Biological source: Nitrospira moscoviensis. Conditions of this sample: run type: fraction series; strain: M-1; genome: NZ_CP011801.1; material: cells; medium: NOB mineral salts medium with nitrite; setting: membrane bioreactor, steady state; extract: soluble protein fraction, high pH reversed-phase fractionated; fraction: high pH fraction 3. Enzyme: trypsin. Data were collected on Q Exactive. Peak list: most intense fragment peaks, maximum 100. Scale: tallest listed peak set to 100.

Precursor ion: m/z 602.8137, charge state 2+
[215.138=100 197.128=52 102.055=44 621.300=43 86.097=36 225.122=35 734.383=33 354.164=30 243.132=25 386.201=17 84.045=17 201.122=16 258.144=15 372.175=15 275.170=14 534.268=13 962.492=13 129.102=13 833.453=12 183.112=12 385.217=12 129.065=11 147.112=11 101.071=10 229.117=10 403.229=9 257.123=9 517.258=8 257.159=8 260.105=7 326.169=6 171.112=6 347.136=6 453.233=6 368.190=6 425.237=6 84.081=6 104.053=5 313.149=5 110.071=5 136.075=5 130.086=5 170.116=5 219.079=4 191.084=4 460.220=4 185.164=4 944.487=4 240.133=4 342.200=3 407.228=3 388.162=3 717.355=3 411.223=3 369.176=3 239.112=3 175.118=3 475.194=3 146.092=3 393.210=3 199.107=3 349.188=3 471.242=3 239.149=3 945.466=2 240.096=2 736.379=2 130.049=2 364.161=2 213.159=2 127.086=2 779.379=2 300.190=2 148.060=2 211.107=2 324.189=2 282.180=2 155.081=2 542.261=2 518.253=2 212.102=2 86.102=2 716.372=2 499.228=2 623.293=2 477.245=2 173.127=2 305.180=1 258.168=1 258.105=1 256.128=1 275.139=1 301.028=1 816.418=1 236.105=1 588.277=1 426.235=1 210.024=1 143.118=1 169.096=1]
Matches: {"EIEVLSMQQK": "99%"}
Monoisotopic mass: 1203.6169 Da; Intensity explained: 77%; Bonds covered: 8 of 9; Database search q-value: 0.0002; From protein: Lon protease (lon, A0A0K2GGH6); Position in protein: 215-224; Precursor neutral mass: 1203.613 Da
Peaks accounted for: [(147.112, "y1"), (275.170, "y2"), (403.229, "y3"), (534.268, "y4"), (621.300, "y5"), (734.383, "y6"), (833.453, "y7"), (962.492, "y8"), (243.132, "b2"), (372.175, "b3"), (471.242, "b4"), (129.102, "y1-18"), (130.086, "y1-17"), (257.159, "y2-18"), (258.144, "y2-17"), (385.217, "y3-18"), (386.201, "y3-17"), (716.372, "y6-18"), (717.355, "y6-17"), (816.418, "y7-17"), (944.487, "y8-18"), (945.466, "y8-17"), (225.122, "b2-18"), (354.164, "b3-18"), (453.233, "b4-18"), (102.055, "a1"), (215.138, "a2"), (173.127, "int(LS-28)"), (183.112, "int(LS-18)"), (185.164, "int(VL-28)"), (191.084, "int(SM-28)"), (201.122, "int(LS)"), (211.107, "int(EV-18)"), (213.159, "int(VL)"), (219.079, "int(SM)"), (229.117, "int(EV)"), (257.123, "int(QQ)"), (260.105, "int(MQ)"), (282.180, "int(VLS-18)"), (300.190, "int(VLS)"), (324.189, "int(IEV-18)"), (342.200, "int(IEV)"), (347.136, "int(SMQ)"), (388.162, "int(MQQ)"), (460.220, "int(LSMQ)"), (475.194, "int(SMQQ)"), (84.045, "immonium E-18"), (84.081, "immonium K-17"), (86.097, "immonium L/I"), (101.071, "immonium Q"), (104.053, "immonium M")]